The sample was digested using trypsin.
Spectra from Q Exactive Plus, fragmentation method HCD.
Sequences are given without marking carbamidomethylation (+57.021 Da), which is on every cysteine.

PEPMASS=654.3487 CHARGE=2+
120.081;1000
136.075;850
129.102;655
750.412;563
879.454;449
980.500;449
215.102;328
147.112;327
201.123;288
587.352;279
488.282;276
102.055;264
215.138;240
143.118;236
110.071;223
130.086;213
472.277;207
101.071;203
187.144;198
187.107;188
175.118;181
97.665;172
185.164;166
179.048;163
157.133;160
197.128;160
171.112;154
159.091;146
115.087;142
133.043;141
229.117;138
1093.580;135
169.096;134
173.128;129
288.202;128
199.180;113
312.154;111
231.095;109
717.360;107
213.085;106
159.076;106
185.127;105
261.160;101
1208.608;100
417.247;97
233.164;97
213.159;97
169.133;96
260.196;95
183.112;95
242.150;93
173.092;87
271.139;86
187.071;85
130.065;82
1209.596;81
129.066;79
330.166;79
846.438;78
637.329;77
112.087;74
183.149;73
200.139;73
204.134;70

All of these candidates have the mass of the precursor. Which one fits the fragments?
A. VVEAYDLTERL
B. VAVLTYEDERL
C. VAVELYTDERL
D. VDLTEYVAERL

VDLTEYVAERL, listed as D.

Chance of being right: 99%
Marked peaks:
m/z 102.055: imm(E)
m/z 112.087: imm(R-NH3)
m/z 136.075: imm(Y)
m/z 187.107: a2
m/z 215.102: b2
m/z 288.202: y2
m/z 312.154: int DLT-H2O
m/z 330.166: int DLT
m/z 417.247: y3
m/z 488.282: y4
m/z 587.352: y5
m/z 750.412: y6
m/z 879.454: y7
m/z 980.500: y8
m/z 1093.580: y9
m/z 1208.608: y10